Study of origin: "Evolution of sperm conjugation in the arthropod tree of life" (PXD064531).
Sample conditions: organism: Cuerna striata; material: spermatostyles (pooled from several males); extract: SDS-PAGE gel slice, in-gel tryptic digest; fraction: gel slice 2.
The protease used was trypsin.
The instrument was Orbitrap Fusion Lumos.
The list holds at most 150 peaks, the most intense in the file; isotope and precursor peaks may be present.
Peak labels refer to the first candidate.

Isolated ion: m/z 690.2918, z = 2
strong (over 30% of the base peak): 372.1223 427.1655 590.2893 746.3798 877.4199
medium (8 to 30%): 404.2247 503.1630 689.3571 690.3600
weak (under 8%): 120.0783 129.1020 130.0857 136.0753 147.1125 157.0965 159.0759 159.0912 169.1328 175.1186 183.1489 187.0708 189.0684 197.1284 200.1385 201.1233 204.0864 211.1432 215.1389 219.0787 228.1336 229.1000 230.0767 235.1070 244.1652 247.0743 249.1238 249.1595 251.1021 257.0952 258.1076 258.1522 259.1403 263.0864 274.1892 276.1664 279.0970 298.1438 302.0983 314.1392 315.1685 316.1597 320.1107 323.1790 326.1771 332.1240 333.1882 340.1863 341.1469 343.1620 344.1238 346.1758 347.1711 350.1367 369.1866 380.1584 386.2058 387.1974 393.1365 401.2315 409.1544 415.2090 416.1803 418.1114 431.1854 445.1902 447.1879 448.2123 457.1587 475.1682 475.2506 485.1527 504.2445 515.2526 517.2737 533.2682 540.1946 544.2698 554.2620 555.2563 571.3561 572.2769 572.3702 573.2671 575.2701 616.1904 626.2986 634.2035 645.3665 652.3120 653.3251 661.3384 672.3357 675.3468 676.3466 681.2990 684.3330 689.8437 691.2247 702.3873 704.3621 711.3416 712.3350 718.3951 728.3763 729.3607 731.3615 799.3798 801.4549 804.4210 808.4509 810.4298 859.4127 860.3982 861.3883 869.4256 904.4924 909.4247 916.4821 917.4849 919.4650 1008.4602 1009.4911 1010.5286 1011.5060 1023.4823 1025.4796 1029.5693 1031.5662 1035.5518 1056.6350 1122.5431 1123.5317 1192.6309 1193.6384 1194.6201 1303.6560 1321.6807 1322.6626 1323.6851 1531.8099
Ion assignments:
* 129.1020 = int. GV-CO
* 157.0965 = int. GV
* 159.0759 = int. GT
* 175.1186 = y1
* 187.0708 = int. GE
* 189.0684 = int. MG
* 219.0787 = int. DM-CO
* 229.1000 = a2
* 247.0743 = int. DM
* 257.0952 = b2
* 258.1076 = int. GEA
* 259.1403 = y2-NH3
* 263.0864 = int. MM
* 276.1664 = y2
* 316.1597 = y3-NH3
* 320.1107 = int. MMG
* 333.1882 = y3
* 343.1620 = int. GVGE
* 344.1238 = a3
* 372.1223 = b3
* 387.1974 = y4-NH3
* 404.2247 = y4
* 475.1682 = a4
* 485.1527 = b4-H2O
* 503.1630 = b4
* 515.2526 = y5-H2O
* 533.2682 = y5
* 572.2769 = y6-H2O
* 573.2671 = y6-NH3
* 590.2893 = y6
* 616.1904 = b5-H2O
* 634.2035 = b5
* 672.3357 = y7-NH3
* 746.3798 = y8
* 859.4127 = y9-H2O
* 860.3982 = y9-NH3
* 877.4199 = y9
* 1008.4602 = y10
Proposed sequence: C[Pyro-carbamidomethyl]LDMMGVGEAGTR (prob. 0.75)